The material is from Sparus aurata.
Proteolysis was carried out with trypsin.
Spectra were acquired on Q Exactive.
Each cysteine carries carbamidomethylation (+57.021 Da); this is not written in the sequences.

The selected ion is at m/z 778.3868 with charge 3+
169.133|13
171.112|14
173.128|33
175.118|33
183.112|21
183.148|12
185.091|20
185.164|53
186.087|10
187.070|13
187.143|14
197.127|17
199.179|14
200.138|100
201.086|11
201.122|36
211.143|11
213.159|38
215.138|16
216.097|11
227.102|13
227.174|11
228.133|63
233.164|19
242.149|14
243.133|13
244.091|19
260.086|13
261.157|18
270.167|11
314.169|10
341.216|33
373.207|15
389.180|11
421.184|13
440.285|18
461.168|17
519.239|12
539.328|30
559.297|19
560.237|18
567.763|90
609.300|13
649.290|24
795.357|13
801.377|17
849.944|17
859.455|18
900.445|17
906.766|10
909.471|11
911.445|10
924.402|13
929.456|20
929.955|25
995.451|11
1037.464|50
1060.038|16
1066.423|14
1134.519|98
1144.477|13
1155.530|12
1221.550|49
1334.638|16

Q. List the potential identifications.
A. NIIVMDDVVISPPYQVENCK
Confidence: 0.99

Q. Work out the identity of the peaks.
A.
| m/z | ion |
|---|---|
| 421.184 | y3 |
| 649.290 | y5 |
| 389.180 | y6++ |
| 1037.464 | y8 |
| 519.239 | y8++ |
| 1134.519 | y9 |
| 567.763 | y9++ |
| 1221.550 | y10 |
| 1334.638 | y11 |
| 228.133 | b2 |
| 341.216 | b3 |
| 440.285 | b4 |
| 801.377 | b7 |
| 900.445 | b8 |
| 200.138 | a2 |
| 173.128 | IS-CO internal |
| 183.112 | IS-H2O internal |
| 185.091 | SP internal |
| 185.164 | IV-CO internal |
| 199.179 | II-CO internal |
| 201.122 | IS internal |
| 213.159 | IV internal |
| 216.097 | EN-CO internal |
| 227.174 | II internal |
| 244.091 | EN internal |
| 314.169 | DVV internal |
| 461.168 | VMDD internal |